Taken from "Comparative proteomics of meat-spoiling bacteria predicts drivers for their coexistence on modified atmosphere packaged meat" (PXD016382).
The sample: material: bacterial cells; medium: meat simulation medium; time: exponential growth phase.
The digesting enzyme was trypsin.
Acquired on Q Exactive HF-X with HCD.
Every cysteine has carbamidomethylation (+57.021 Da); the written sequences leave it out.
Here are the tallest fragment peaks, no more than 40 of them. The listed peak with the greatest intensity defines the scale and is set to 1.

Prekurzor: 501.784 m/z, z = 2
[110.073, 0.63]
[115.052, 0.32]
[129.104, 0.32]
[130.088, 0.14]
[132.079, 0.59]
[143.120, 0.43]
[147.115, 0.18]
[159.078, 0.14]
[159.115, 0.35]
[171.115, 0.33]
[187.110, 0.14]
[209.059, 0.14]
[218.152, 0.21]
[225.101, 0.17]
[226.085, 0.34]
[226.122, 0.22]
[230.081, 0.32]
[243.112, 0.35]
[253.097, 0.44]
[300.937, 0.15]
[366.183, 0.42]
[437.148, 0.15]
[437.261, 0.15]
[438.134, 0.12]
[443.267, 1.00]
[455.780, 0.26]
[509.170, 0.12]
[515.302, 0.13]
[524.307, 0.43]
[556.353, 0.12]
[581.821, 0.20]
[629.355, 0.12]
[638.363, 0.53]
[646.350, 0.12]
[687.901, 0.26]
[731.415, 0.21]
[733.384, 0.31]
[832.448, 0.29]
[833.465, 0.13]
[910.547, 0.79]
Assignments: 129.104 = y1-H2O, 130.088 = y1-NH3, 143.120 = a2, 147.115 = y1, 171.115 = b2, 646.350 = y6, 733.384 = y7, 832.448 = y8
Proposed peptide: AVVSVEN[+0.9840]GVK (75%); or another sequence or form (25%)